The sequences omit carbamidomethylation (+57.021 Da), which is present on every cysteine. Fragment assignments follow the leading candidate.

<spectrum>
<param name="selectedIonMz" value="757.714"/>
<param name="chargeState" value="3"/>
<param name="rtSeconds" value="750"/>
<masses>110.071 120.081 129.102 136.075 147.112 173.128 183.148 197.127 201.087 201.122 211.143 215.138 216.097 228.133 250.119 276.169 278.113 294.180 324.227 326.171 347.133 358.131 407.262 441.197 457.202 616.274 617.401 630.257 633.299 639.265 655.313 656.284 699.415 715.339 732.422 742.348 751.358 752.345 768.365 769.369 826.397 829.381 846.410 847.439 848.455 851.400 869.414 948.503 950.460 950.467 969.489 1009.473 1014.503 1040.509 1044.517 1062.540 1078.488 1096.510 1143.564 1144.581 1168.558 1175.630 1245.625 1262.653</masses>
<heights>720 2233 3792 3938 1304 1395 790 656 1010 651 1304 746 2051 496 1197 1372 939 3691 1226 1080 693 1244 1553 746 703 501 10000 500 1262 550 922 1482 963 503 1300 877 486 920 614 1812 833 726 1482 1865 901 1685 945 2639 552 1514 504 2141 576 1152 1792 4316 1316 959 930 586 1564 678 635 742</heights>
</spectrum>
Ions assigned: 147.112 (y(1)), 294.180 (y(2)), 407.262 (y(3)), 617.401 (y(5)), 732.422 (y(6)), 847.439 (y(7)), 948.503 (y(8)), 1062.540 (y(9)), 1175.630 (y(10)), 1262.653 (y(11)), 276.169 (b(2)), 633.299 (b(5)), 846.410 (b(7)), 1009.473 (b(8)), 1096.510 (b(9)), 129.102 (y(1)-18), 1044.517 (y(9)-18), 1245.625 (y(11)-17), 616.274 (b(5)-17), 715.339 (b(6)-17), 829.381 (b(7)-17), 1078.488 (b(9)-18), 173.128 (int(SL-28)), 183.148 (int(PL-28)), 201.122 (int(SL)), 211.143 (int(PL)), 216.097 (int(NT)), 228.133 (int(QV)), 250.119 (int(NY-28)), 278.113 (int(NY)), 324.227 (int(PLI)), 326.171 (int(DPL)), 441.197 (int(DDPL)), 457.202 (int(NDQV)), 120.081 (F immonium), 136.075 (Y immonium)
What it could be:
1. FKNDQVNYSLNTDDPLIFK (high)
Modifications: none
Calculated mass: 2270.1219 Da
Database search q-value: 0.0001
Precursor neutral mass: 2270.120 Da

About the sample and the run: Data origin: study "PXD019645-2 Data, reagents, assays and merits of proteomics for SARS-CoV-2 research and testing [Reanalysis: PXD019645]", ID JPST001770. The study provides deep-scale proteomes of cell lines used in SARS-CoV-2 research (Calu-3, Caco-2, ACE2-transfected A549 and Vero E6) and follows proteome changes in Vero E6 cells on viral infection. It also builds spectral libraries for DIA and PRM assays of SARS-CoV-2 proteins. Proteins were cut into peptides with trypsin. Instrument: Orbitrap Fusion Lumos.